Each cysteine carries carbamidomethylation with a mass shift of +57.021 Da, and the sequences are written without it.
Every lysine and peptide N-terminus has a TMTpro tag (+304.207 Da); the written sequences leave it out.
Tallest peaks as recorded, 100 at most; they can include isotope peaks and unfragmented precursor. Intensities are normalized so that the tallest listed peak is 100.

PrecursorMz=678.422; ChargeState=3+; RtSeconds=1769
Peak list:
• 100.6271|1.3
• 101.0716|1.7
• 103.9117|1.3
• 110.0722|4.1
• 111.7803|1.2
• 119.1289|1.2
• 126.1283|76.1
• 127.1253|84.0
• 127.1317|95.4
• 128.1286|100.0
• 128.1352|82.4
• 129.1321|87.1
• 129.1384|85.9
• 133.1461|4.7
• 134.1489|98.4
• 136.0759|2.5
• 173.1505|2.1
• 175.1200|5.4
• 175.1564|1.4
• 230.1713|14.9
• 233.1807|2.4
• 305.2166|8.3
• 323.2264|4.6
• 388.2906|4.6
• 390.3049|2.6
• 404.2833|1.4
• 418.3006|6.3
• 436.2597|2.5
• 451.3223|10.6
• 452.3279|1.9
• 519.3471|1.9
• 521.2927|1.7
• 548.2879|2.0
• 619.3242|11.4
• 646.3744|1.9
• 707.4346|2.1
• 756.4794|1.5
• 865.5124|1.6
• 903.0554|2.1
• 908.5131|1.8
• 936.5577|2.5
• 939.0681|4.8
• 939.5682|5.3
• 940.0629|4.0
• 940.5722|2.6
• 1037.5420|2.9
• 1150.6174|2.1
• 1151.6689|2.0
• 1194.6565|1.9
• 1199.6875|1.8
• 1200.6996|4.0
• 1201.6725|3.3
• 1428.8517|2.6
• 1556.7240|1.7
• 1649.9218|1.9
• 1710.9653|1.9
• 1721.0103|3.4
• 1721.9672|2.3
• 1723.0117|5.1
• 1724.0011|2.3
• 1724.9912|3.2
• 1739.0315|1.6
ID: LTSTSNELKK [secure]
Modifications: only the fixed ones; Chemical formula: C71[13C]21H160N16[15N]6O27; Monoisotopic mass: 2032.2350 Da; Matched intensity: 85%; Cleavages seen: 7 of 9; Neutral mass: 2032.244 Da
Labelled peaks: 126.1283 [reporter ion]; 127.1253 [reporter ion]; 127.1317 [reporter ion]; 128.1286 [reporter ion]; 128.1352 [reporter ion]; 129.1321 [reporter ion]; 129.1384 [reporter ion]; 133.1461 [reporter ion]; 134.1489 [reporter ion]; 305.2166 [cleaved tag]; 390.3049 [a1]; 418.3006 [b1]; 451.3223 [y1]; 452.3279 [y1 13C]; 519.3471 [b2]; 707.4346 [b4]; 908.5131 [b6]; 1037.5420 [b7]; 1150.6174 [b8]

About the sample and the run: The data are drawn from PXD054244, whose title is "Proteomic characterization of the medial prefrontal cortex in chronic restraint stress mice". The sample was prepared from Mus musculus. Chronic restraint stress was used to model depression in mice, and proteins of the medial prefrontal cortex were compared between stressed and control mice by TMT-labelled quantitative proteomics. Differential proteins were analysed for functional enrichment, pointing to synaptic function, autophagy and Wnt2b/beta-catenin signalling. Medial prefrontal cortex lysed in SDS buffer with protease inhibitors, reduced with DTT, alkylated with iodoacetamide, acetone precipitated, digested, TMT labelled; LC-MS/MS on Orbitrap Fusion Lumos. Digested with trypsin. Measurements were performed with Orbitrap Fusion Lumos as the instrument.